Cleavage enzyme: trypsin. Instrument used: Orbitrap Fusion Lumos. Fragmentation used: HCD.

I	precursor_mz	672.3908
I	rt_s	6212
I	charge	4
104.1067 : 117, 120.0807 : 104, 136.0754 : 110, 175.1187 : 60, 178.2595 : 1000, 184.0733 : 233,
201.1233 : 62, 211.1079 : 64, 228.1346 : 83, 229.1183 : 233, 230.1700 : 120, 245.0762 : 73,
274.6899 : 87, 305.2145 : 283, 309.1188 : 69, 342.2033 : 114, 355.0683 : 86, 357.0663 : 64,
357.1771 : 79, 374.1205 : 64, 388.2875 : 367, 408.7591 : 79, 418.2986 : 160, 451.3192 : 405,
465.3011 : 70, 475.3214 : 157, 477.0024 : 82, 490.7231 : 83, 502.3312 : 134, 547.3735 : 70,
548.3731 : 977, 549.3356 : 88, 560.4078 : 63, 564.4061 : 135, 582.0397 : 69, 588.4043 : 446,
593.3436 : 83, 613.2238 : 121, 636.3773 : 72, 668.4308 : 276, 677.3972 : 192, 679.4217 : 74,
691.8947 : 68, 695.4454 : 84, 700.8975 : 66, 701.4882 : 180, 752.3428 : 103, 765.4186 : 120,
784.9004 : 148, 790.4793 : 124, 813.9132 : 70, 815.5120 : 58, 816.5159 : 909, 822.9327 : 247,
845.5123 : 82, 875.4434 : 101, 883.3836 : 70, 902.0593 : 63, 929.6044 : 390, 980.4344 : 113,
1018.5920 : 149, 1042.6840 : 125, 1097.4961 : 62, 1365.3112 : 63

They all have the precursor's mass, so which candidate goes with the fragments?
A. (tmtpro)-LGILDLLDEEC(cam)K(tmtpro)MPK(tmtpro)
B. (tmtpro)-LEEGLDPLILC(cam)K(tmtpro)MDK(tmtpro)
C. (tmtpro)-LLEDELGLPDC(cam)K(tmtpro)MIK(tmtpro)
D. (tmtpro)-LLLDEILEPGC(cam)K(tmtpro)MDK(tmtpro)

The peptide is (tmtpro)-LGILDLLDEEC(cam)K(tmtpro)MPK(tmtpro) (A). The b and y ion matches total 14 for A, 2 for B, 4 for C and 2 for D.

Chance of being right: 99%
What each peak is:
- y2, 548.3731
- b5, 816.5159
- b3, 588.4043
- y1, 451.3192
- b6, 929.6044
- intact tag, 305.2145
- y8++, 822.9327
- internal LD, 229.1183
- b4, 701.4882
- b1, 418.2986
- b2, 475.3214
- b7, 1042.6840
- y7++, 765.4186
- internal ILD, 342.2033
- y2++, 274.6899
- internal C(cam)K(tmtpro), 593.3436
- internal DE, 245.0762
- y5++, 636.3773
- y6-H2O++, 691.8947
- y6++, 700.8975
- internal DEE, 374.1205
- a3, 560.4078
- internal LD-CO, 201.1233